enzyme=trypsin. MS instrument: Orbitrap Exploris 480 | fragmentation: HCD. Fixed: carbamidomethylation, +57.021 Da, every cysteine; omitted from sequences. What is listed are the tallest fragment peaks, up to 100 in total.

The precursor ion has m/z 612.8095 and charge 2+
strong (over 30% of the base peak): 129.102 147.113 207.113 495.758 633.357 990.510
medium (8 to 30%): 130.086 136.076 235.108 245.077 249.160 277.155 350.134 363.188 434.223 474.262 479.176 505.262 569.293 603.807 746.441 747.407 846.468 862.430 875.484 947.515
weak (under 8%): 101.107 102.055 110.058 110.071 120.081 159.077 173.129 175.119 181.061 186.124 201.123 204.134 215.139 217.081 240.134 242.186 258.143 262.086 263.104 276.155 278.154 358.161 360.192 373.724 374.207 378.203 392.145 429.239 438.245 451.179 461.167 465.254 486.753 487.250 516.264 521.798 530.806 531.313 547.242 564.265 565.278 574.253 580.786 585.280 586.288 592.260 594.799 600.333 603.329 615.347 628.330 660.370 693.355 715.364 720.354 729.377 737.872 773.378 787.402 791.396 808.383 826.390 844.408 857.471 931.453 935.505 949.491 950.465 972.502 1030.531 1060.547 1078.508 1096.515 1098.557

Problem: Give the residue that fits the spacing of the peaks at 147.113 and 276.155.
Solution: The spacing of 129.042 matches glutamate (E), whose residue mass is 129.043.

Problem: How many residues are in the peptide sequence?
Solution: It contains 11 residues.

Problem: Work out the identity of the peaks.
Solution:
147.113 y1+
276.155 y2+
363.188 y3+
434.223 y4+
505.262 y5+
633.357 y6+
746.441 y7+
373.724 y7++
875.484 y8+
438.245 y8++
990.510 y9+
495.758 y9++
569.293 y10++
235.108 b2+
350.134 b3+
479.176 b4+
592.260 b5+
720.354 b6+
791.396 b7+
862.430 b8+
1078.508 b10+
129.102 y1-H2O+
130.086 y1-NH3+
258.143 y2-H2O+
487.250 y5-H2O+
615.347 y6-H2O+
857.471 y8-H2O+
429.239 y8-H2O++
972.502 y9-H2O+
486.753 y9-H2O++
461.167 b4-H2O+
574.253 b5-H2O+
773.378 b7-H2O+
931.453 b9-H2O+
207.113 a2+
451.179 a4+
564.265 a5+
603.807 parent-H2O++
159.077 int AS
217.081 int SE
242.186 int LK
245.077 int DE
263.104 int FD
358.161 int DEL
392.145 int FDE
101.107 imm(K)
102.055 imm(E)
120.081 imm(F)

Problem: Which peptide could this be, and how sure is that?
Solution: SFDELKAASEK (0.99)
Likely co-fragmented peptide: YLTVSEVKER (2+), giving y1+ 175.119, b2+ 277.155, b3+ 378.203, y5+ 660.370, y7+ 846.468, y8+ 947.515